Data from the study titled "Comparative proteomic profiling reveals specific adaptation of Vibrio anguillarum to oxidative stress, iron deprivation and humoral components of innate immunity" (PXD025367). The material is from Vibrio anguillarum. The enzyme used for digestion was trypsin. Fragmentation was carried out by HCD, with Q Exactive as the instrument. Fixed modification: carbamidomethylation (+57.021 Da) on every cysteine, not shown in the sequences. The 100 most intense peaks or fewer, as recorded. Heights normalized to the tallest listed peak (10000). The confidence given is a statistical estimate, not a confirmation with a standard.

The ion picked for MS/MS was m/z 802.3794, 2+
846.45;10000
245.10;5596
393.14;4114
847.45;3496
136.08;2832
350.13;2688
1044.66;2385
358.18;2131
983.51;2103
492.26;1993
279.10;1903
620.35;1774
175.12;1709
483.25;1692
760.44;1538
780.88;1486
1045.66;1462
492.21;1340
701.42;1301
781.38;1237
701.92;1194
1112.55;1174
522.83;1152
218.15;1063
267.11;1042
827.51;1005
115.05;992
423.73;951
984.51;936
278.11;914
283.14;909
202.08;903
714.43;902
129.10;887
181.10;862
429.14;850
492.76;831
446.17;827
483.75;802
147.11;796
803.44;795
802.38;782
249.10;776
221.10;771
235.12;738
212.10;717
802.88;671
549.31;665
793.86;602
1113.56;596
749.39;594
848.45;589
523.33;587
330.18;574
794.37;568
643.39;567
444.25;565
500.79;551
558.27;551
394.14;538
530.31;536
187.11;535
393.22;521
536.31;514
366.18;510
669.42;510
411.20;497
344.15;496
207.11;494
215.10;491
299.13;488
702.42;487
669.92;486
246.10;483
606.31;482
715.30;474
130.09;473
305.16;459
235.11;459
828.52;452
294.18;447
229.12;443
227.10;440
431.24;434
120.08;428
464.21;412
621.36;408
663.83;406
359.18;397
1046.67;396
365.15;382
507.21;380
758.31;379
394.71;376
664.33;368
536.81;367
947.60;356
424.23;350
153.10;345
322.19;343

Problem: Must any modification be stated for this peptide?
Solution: Yes. The peptide carries the following: carbamylation on the N-terminus.

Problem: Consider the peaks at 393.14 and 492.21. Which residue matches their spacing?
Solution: The peaks are 99.07 apart, matching valine (V) with residue mass 99.07.

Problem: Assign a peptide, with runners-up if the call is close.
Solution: [Carbamyl]-AYDVEHPEAGVAFR
Estimated probability: 0.90
Close rivals: nothing close

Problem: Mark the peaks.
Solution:
- 115.05: b1
- 120.08: imm(F)
- 136.08: imm(Y)
- 175.12: y1
- 187.11: DV-CO internal
- 215.10: DV internal
- 227.10: PE internal
- 229.12: VE internal
- 235.12: HP internal
- 249.10: EH-H2O internal
- 267.11: EH internal
- 278.11: b2
- 279.10: YD internal
- 305.16: y2-NH3
- 322.19: y2
- 344.15: DVE internal
- 365.15: a3
- 366.18: VEH internal
- 393.14: b3
- 393.22: y3
- 394.14: b3 iso1
- 423.73: y8^2
- 424.23: y8^2 iso1
- 464.21: a4
- 483.25: y9-H2O^2
- 483.75: y9-H2O^2 iso1
- 492.21: b4
- 492.26: y9^2
- 492.76: y9^2 iso1
- 507.21: YDVE internal
- 549.31: y5
- 606.31: y11^2
- 620.35: y6
- 621.36: y6 iso1
- 663.83: y12^2
- 664.33: y12^2 iso1
- 749.39: y7
- 758.31: b6
- 793.86: precursor-NH3^2
- 794.37: precursor-NH3^2 iso1
- 802.38: precursor^2
- 802.88: precursor^2 iso1
- 846.45: y8
- 847.45: y8 iso1
- 848.45: y8 iso2
- 983.51: y9
- 984.51: y9 iso1
- 1112.55: y10
- 1113.56: y10 iso1

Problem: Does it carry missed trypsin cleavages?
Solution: No missed cleavages.